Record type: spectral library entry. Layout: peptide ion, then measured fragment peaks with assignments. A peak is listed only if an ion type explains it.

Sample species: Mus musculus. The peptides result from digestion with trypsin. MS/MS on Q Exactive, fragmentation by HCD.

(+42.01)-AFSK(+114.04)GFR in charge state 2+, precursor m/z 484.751
• (86.060; 71) a1
• (114.055; 70) b1
• (120.081; 999) Imm-F
• (158.093; 22) y1-NH3
• (175.118; 198) y1
• (261.123; 54) b2
• (311.177; 21) y4 2+
• (322.186; 22) y2
• (354.692; 62) y5 2+
• (379.207; 276) y3
• (419.222; 49) y6-H2O 2+
• (428.227; 145) y6 2+
• (475.743; 46) parent-H2O 2+
• (621.346; 128) y4
• (708.379; 389) y5
• (855.444; 103) y6
Conf.: firm